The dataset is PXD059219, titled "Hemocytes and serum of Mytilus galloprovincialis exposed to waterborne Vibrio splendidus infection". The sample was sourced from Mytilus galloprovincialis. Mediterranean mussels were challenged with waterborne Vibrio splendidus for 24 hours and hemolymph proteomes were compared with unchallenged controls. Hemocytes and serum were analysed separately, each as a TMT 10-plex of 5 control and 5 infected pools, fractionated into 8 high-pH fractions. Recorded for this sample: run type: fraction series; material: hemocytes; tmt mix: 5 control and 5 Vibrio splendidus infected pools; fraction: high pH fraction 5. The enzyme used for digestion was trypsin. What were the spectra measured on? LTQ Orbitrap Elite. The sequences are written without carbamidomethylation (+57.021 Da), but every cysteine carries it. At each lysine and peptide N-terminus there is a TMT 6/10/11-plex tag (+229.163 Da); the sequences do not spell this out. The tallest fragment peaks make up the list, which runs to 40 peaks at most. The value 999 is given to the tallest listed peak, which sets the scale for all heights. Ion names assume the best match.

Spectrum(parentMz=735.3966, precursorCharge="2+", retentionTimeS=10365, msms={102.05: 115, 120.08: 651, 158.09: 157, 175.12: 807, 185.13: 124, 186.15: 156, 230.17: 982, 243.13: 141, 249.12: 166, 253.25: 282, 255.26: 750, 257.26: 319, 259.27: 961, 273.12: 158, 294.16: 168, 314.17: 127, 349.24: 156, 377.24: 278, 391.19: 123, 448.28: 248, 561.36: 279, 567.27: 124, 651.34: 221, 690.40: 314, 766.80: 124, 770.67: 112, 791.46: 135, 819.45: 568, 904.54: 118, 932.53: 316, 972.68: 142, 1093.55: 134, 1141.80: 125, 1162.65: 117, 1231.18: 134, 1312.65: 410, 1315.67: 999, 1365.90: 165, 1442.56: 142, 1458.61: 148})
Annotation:
175.12  y1
391.19  y3
651.34  y5
1093.55  y9
377.24  b1
448.28  b2
561.36  b3
690.40  b4
819.45  b5
932.53  b6
158.09  y1-NH3
273.12  y2-NH3
349.24  a1
314.17  AIE internal
102.05  imm(E)
120.08  imm(F)
230.17  tag ion
Match: FAIEELFTDR
Confidence: secure, 99%
Chemical formula: C65[13C]4H105N14[15N]O20; Calculated monoisotopic mass: 1468.7765 Da; Mass error: +1.5 ppm; Backbone bonds with an ion: 8 of 9; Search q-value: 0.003; Species: Mytilus galloprovincialis; Measured neutral mass: 1468.779 Da; Termini: one end was not made by the enzyme; Order not shown by the fragments: T8-D9